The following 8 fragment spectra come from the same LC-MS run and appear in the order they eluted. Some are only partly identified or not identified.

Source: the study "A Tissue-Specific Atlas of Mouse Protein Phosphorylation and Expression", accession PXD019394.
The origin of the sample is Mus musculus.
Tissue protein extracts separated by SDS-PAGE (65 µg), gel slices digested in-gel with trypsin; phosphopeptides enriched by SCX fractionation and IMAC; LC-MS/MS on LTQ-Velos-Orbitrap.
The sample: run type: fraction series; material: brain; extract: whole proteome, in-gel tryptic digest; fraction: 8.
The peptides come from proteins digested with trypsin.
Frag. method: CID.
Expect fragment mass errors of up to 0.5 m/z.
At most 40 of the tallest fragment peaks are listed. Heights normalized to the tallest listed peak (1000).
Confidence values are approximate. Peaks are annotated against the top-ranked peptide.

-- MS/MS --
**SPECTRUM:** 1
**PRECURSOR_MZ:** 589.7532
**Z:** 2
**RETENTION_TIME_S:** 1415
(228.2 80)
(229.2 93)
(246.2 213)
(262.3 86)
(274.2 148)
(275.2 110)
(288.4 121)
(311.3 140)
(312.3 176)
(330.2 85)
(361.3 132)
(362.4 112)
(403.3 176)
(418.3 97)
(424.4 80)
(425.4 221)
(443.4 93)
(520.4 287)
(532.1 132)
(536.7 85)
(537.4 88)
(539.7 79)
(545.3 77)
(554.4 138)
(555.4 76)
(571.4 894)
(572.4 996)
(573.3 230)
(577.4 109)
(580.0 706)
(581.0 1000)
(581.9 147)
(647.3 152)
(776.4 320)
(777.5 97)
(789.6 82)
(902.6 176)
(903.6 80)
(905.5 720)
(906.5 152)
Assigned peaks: a2 (246.2); y2 (262.3); b2 (274.2); y3 (361.3); b3 (403.3); y4 (418.3); precursor-H2O^2+ (581.0); y6 (647.3); y7 (776.4); y7 M+1 (777.5); y8 (905.5); y8 M+1 (906.5)
Sequences that fit:
  C[+57.0215]LEENN[+0.9840]GVDK - 0.80
  C[+57.0215]LEEN[+0.9840]NGVDK - 0.15
Positional isomers that this scan does not fully resolve.

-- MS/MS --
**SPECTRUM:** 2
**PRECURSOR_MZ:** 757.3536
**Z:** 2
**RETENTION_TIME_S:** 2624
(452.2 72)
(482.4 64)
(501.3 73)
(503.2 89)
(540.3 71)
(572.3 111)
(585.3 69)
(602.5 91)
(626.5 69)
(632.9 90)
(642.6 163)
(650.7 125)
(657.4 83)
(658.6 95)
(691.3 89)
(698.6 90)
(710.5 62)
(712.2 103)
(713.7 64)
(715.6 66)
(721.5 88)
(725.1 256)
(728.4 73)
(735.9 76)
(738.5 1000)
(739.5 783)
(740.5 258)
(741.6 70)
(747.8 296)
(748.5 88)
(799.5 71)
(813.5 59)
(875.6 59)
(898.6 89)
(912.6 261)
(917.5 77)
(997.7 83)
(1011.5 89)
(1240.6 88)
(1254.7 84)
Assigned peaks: b4 (503.2); b5-NH3 (585.3); b5 (602.5); y5 (698.6); precursor-H2O^2+ (748.5); b7-NH3 (799.5); y6 (813.5); y7 (912.6); b8 (917.5); y8 (1011.5); y10 (1254.7)
Sequences that fit:
  VC[+57.0215]NEVVDTC[+71.0371]LYK - 0.35

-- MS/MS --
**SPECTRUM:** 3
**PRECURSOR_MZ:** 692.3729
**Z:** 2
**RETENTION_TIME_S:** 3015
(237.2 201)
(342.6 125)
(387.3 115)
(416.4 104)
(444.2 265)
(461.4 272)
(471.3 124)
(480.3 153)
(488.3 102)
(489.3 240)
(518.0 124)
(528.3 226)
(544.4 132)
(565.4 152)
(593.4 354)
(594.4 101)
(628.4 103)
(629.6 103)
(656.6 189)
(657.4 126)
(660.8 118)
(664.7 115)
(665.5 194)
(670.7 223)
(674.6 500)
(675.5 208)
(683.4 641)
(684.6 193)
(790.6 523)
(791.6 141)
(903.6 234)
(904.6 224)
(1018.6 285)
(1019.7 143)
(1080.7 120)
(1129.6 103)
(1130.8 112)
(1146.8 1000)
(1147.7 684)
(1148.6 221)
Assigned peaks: b2 (237.2); y3 (416.4); y4 (544.4); b5 (594.4); precursor-H2O^2+ (683.4); y6 (790.6); y6 M+1 (791.6); y7 (903.6); y8 (1018.6); y8 M+1 (1019.7); y9-H2O (1129.6); y9 (1147.7); y9 M+1 (1148.6)
Sequences that fit:
  HVQ[+0.9840]DIVFQLQR - 0.40
  HVQDIVFQLQR via the M+1 peak - 0.25
  HVQDIVFQ[+0.9840]LQR - 0.15
  HVQDIVFQLQ[+0.9840]R - 0.10

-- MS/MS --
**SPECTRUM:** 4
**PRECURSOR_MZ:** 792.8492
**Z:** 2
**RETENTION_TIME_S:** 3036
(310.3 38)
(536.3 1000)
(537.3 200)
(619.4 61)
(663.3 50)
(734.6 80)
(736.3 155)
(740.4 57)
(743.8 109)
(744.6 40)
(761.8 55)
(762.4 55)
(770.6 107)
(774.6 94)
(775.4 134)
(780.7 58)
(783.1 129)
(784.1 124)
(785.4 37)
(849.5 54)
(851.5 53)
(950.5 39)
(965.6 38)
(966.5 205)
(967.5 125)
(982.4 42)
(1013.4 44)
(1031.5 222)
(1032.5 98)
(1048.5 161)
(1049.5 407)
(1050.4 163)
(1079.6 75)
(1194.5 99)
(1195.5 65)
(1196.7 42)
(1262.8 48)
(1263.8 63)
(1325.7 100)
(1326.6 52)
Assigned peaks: y2 (310.3); y4 (536.3); y4 M+1 (537.3); b5 (619.4); y11^2+ (663.3); y12-H2O^2+ or b6 (734.6); y6 (736.3); y12^2+ (743.8); b7 (849.5); y7 (851.5); b8 (950.5); y8 (966.5); y8 M+1 (967.5); b9-H2O (1031.5); b9 (1049.5); b9 M+1 (1050.4); y9 (1079.6); y10 (1194.5); y10 M+1 (1195.5); y11 (1325.7); y11 M+1 (1326.6)
Sequences that fit:
  VC[+57.0215]MDLN[+0.9840]DTVPEYK - 0.99

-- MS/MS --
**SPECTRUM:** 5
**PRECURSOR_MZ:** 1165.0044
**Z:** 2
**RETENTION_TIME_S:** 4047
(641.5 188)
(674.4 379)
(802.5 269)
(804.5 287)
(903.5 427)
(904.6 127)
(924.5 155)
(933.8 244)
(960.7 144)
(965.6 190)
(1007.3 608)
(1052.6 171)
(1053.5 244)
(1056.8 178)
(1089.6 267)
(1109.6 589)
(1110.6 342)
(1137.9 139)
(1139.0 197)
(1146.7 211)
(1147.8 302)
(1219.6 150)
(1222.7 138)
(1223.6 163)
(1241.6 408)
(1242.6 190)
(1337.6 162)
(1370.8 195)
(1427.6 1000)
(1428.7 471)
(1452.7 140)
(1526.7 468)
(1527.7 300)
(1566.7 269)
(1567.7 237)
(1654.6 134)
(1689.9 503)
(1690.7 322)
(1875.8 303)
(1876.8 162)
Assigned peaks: y6 (674.4); y7 (802.5); y16-H2O^2+ (924.5); y16^2+ (933.8); y8 (965.6); y9 (1052.6); b9-NH3 (1089.6); y10 (1109.6); y10 M+1 (1110.6); b10 (1219.6); y11 (1222.7); y12 (1337.6); y13 (1452.7); b13 (1526.7); b13 M+1 (1527.7); y14 (1566.7); y14 M+1 (1567.7); b14 (1654.6)
Sequences that fit:
  AFEDWLNDDLGSYQGAQENR via the M+1 peak - 0.85

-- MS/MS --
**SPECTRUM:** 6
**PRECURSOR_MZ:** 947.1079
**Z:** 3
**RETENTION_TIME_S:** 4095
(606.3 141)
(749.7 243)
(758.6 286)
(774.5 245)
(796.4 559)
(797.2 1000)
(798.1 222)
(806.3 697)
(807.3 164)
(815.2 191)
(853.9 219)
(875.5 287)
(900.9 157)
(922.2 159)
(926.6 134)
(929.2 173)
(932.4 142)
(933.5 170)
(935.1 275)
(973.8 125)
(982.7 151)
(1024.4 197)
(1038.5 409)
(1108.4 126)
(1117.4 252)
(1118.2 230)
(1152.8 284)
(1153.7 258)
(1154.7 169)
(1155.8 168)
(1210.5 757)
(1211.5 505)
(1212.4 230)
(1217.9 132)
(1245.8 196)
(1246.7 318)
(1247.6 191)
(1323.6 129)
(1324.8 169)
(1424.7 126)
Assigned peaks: b6 (606.3); b15-H2O^2+ (749.7); b15^2+ (758.6); y6 (774.5); y14^2+ (797.2); b16-H2O^2+ (806.3); b16^2+ (815.2); y15^2+ (853.9); y7 (875.5); b18^2+ (900.9); y16^2+ (922.2); b19^2+ (982.7); y8 (1038.5); y20^2+ (1117.4); y21^2+ (1152.8); y10 (1210.5); y10 M+1 (1211.5); b23^2+ (1245.8); b12 (1246.7); b12 M+1 (1247.6); y11 (1323.6); y12 (1424.7)
Sequences that fit:
  AFTSQASATMHLPATIGDYTDFYSSR via the M+1 peak - 0.90

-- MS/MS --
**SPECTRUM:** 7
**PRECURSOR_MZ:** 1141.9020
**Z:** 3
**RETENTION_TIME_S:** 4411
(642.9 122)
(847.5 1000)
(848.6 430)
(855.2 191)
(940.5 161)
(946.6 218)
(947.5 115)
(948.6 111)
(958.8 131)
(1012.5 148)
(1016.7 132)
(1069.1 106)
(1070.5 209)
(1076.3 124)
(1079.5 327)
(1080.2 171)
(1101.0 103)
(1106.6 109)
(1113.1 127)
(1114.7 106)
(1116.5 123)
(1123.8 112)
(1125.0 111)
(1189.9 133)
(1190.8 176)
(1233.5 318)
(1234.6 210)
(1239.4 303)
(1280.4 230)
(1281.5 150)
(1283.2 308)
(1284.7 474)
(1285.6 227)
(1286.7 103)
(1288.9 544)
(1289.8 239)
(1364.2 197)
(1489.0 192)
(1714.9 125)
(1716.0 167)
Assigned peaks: y11^2+ (642.9); y7 (847.5); y7 M+1 (848.6); y15^2+ (855.2); b9-H2O (940.5); y8 (946.6); b9 (958.8); b20^2+ (1070.5); y19^2+ (1076.3); y22^2+ (1233.5); b23^2+ (1239.4); b24-H2O^2+ (1280.4); y23^2+ (1283.2); y11 (1284.7); y11 M+1 (1285.6); b24^2+ (1288.9); y26^2+ (1489.0); b16 (1716.0)
Sequences that fit:
  AASAFFTYVSLN[+0.9840]QEGKPMPVPQLVPETEDEK - 0.40
  AASAFFTYVSLNQEGKPMPVPQLVPETEDEK via the M+1 peak - 0.30
  AASAFFTYVSLNQ[+0.9840]EGKPMPVPQLVPETEDEK - 0.15

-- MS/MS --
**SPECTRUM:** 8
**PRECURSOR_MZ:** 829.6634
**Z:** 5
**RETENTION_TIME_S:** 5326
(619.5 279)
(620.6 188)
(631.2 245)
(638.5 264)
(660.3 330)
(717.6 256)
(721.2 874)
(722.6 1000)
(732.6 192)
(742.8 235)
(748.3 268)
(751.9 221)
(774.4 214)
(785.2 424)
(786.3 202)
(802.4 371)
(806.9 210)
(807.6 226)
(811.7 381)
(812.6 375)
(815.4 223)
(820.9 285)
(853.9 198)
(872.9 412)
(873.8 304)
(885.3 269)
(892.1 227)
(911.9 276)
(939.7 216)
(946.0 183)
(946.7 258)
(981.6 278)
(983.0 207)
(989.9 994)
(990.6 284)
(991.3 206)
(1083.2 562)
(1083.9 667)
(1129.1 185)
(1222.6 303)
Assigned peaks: y5 (619.5); y13^2+ (721.2); y20^3+ (722.6); y6 (732.6); y14^2+ (785.2); b15^2+ (815.4); b16^2+ (872.9); b17^2+ (946.7); y20^2+ (1083.2)
Sequences that fit:
  LGAQLPNDRPLPPLFN[+0.9840]FSPGELSIQPSLNAILIPPHLR via the M+1 peak - 0.20
  LGAQLPNDRPLPPLFNFSPGELSIQPSLNAILIPPHLR via the M+2 peak - 0.20
  LGAQLPN[+0.9840]DRPLPPLFNFSPGELSIQPSLNAILIPPHLR via the M+1 peak - 0.10
  LGAQLPNDRPLPPLFNFSPGELSIQPSLN[+0.9840]AILIPPHLR via the M+1 peak - 0.05
The extra dalton could be deamidation or an isotope peak.